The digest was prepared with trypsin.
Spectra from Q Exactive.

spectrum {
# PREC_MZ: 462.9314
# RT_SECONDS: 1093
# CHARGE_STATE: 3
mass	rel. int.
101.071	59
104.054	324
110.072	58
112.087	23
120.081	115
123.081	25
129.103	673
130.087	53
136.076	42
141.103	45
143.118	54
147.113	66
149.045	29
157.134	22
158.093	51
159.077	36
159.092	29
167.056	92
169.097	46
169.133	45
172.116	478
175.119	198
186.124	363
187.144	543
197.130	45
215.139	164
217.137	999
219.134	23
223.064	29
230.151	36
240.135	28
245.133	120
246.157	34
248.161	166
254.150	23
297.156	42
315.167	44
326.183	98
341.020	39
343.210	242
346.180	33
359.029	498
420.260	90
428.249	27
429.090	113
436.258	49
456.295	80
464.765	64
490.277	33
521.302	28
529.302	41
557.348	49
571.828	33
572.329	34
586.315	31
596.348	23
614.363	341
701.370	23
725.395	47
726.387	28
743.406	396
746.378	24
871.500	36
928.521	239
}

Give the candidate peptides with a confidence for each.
{"MITLGKEGTLPAR": "near certain"}

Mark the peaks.
104.054 = immonium M | 112.087 = immonium R-NH3 | 141.103 = int. PA-CO | 158.093 = y1-NH3+ | 159.077 = int. GT | 169.097 = int. PA | 175.119 = y1+ | 186.124 = int. GK | 187.144 = int. IT-CO | 197.130 = int. IT-H2O | 215.139 = int. IT | 217.137 = a2+ | 245.133 = b2+ | 246.157 = y2+ | 297.156 = int. GKE-H2O | 315.167 = int. GKE | 326.183 = y3-NH3+ | 343.210 = y3+ | 346.180 = b3+ | 428.249 = int. LGKE | 436.258 = y8++ | 456.295 = y4+ | 464.765 = y9++ | 521.302 = y10++ | 571.828 = y11++ | 572.329 = y11++ M+1 | 596.348 = y6-H2O+ | 614.363 = y6+ | 725.395 = y7-H2O+ | 743.406 = y7+ | 871.500 = y8+ | 928.521 = y9+

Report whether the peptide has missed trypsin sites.
n = 1; after K6.

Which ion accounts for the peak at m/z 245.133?
The ion observed at m/z 245.133 is b2+. It represents the first 2 residues (MI), charge 1+.